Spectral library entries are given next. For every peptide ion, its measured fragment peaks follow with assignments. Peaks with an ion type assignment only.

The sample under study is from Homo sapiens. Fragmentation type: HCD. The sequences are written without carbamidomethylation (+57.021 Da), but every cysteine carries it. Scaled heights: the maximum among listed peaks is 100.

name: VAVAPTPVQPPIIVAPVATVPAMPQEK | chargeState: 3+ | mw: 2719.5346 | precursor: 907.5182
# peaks
'143.118','3' a2
'169.097','3' internal AP
'169.133','16' internal PV-CO
'171.113','11' b2
'197.128','20' internal PV
'226.118','3' internal QP
'268.166','16' internal VAP
'270.181','19' b3
'308.197','9' internal PPI
'325.187','9' internal PVQ
'341.216','15' b4
'355.160','3' internal PQE
'369.211','7' internal VAPT
'395.227','3' internal PTPV
'421.277','15' internal PPII
'501.266','41' y4
'520.349','9' internal PPIIV
'521.301','2' b6-H2O
'539.315','7' b6
'591.383','12' internal PPIIVA
'632.301','4' y5
'634.337','8' y12 2+
'634.836','8' y12 2+ iso1
'654.287','3' internal PAMPQE
'735.438','3' b8
'800.397','100' y7
'863.495','30' b9
'899.462','11' y8
'929.530','3' y18 2+
'1000.513','17' y9
'1071.550','15' y10
'1170.671','18' b12
'1267.673','42' y12
'1283.769','13' b13
'1338.696','4' y13
'1453.868','13' b15
//
Confidence: confident, 99%

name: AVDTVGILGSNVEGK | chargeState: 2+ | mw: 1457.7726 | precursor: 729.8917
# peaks
'129.102','47' y1-H2O
'130.087','15' y1-NH3
'143.118','68' a2
'147.113','28' y1
'171.113','66' b2
'173.129','12' internal TV-CO
'183.112','7' internal TV-H2O
'189.087','8' internal DT-CO
'199.071','9' internal DT-H2O
'201.123','13' internal TV
'204.135','31' y2
'217.082','27' internal DT
'258.142','7' a3
'286.139','24' b3
'315.166','19' y3-H2O
'316.150','12' y3-NH3
'333.177','25' y3
'343.162','11' internal NVE
'358.174','8' internal GSNV
'369.177','57' b4-H2O
'373.172','12' internal DTVG
'387.187','45' b4
'432.246','10' y4
'458.262','8' a5
'468.246','17' b5-H2O
'486.257','11' b5
'525.267','11' b6-H2O
'543.276','10' b6
'546.290','13' y5
'633.322','15' y6
'690.342','68' y7
'803.425','64' y8
'916.507','16' y9
'973.531','100' y10
'1072.604','16' y11
'1288.683','12' y13
//
Confidence: confident, 99%

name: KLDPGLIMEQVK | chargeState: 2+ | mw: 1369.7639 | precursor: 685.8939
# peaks
'129.103','66' y1-H2O
'130.087','11' y1-NH3
'147.114','22' y1
'200.141','4' internal QV-CO
'228.136','9' internal QV
'242.188','11' b2
'246.183','9' y2
'268.168','4' internal PGL
'329.221','8' a3
'339.205','12' b3-H2O
'340.191','9' b3-NH3
'357.215','70' b3
'374.243','4' y3
'381.250','9' internal PGLI
'503.282','10' y4
'507.787','4' y9 2+
'624.375','5' b6
'634.328','17' y5
'641.335','9' internal PGLIME
'677.379','4' parent-NH3 2+
'737.458','11' b7
'747.410','14' y6
'917.511','11' y8
'997.531','9' b9
'1014.571','100' y9
'1125.598','15' b10
'1129.598','27' y10
'1242.685','10' y11
//
Confidence: confident, 99%

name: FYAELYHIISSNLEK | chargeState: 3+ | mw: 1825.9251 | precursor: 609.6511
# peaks
'110.072','10' immonium H
'120.081','100' immonium F
'129.102','6' y1-H2O
'130.086','4' y1-NH3
'136.076','69' immonium Y
'147.113','6' y1
'173.092','3' internal AE-CO
'201.087','9' internal AE
'207.113','3' internal YA-CO
'223.156','3' internal HI-CO
'235.108','3' internal YA
'251.151','3' internal HI
'258.145','4' y2-H2O
'276.156','6' y2
'283.144','70' a2
'301.128','5' internal YH
'311.139','15' b2
'314.170','8' internal AEL
'364.151','4' internal YAE
'382.175','2' b3
'389.239','2' y3
'414.215','4' internal LYH
'477.235','4' internal YAEL
'520.789','10' y9 2+
'590.314','3' y5
'602.320','4' y10 2+
'602.825','4' y10 2+ iso1
'658.862','4' y11 2+
'677.346','11' y6
'714.879','3' y12-NH3 2+
'723.387','5' y12 2+
'749.893','2' y13-H2O 2+
'758.904','40' y13 2+
'790.429','21' y7
'840.443','17' y14 2+
'903.515','15' y8
'1040.575','14' y9
'1203.629','5' y10
//
Confidence: confident, 99%

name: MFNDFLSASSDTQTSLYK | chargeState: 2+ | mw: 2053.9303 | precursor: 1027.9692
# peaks
'104.053','16' immonium M
'120.081','51' immonium F
'129.102','16' y1-H2O
'130.086','9' y1-NH3
'136.076','21' immonium Y
'147.113','17' y1
'230.077','17' internal ND
'251.122','59' a2
'262.117','10' internal FN
'263.101','10' internal DF
'279.116','36' b2
'310.176','18' y2
'377.145','77' internal FND
'393.158','17' b3
'423.259','10' y3
'491.161','8' b4-NH3
'508.186','46' b4
'510.292','25' y4
'611.340','25' y5
'627.261','14' a5
'655.251','11' b5
'739.399','10' y6
'840.445','28' y7
'955.477','12' y8
'1042.505','26' y9
'1129.536','53' y10
'1200.574','42' y11
'1269.593','12' y12-H2O
'1287.607','100' y12
'1400.689','45' y13
'1547.754','12' y14
//
Confidence: confident, 99%